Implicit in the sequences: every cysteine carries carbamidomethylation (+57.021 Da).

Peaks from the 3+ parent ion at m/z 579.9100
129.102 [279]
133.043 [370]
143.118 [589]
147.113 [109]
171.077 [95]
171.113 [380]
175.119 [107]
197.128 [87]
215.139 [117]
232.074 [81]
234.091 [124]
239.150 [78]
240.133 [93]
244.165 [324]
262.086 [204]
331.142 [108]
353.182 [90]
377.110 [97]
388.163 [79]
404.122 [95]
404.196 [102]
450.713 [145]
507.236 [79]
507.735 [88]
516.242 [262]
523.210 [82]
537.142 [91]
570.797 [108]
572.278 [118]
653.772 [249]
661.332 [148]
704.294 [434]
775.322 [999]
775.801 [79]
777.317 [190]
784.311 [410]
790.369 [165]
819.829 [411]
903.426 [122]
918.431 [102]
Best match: VACTCDQKPCNCPK
Assignment confidence: very strong, 99%
Competing matches: -
Elemental formula: C67H112N22O24S4
Monoisotopic mass: 1736.7103 Da
Error: -1.2 ppm
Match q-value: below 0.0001
Taxon: Mus musculus
Precursor neutral mass: 1736.708 Da
Order not fixed by the main ion series: C5-D6, P9-N11
Explained peaks: y1 147.113, y2 244.165, y3 404.196, y6 775.322, y6²⁺ 388.163, y7 903.426, y8²⁺ 516.242, y10²⁺ 653.772, y11²⁺ 704.294, y12²⁺ 784.311, y12³⁺ 523.210, y13²⁺ 819.829, b2 171.113, b3 331.142, y1-H2O 129.102, y12-NH3²⁺ 775.801, a2 143.118, internal-AC 232.074, internal-CT-CO 234.091, internal-CT 262.086, internal-TCD 377.110, internal-CDQ 404.122, internal-CTCD 537.142, C(cam) immonium 133.043

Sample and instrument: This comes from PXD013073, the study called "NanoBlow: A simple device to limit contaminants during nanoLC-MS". Organism of origin: Mus musculus. Sample conditions: material: brain tryptic digest; dose: 100 ng peptide injected. enzyme=trypsin. Fragment spectra were generated by HCD and measured on Q Exactive.